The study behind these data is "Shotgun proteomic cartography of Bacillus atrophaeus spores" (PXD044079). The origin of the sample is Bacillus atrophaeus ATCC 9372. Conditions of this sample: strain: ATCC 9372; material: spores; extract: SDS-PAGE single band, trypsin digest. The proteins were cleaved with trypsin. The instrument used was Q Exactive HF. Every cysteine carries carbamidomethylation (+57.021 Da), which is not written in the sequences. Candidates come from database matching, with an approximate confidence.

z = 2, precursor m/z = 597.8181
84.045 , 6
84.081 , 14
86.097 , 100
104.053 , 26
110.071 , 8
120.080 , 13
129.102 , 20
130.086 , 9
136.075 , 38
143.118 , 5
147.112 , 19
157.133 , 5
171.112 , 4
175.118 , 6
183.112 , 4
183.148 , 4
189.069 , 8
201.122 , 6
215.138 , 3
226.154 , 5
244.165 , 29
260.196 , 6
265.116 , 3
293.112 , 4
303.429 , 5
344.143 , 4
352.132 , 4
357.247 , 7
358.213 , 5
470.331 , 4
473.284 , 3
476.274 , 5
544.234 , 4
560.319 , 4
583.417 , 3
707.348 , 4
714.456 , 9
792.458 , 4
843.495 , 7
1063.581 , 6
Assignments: imm L/I at 86.097, imm Y at 136.075, y2 at 244.165, imm M at 104.053, y1-H2O at 129.102, y1 at 147.112, imm K-NH3 at 84.081, y1-NH3 at 130.086, y6 at 714.456, b2 at 189.069, y3 at 357.247, y7 at 843.495, imm E-H2O at 84.045, y9 at 1063.581, int(MIL) at 358.213, y2-H2O at 226.154, y4 at 470.331, b3 at 352.132, int(YE) at 293.112, int(YE-CO) at 265.116, y5 at 583.417
Top hit: MGYEMILLPK - confident, 99%
Modifications: none
Chemical formula: C55H91N11O14S2
Calculated mass: 1193.6188 Da
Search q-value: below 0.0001
Protein match: Long-chain-fatty-acid--CoA ligase (BATR1942_12040, A0ABM5M014)
Organism: Bacillus atrophaeus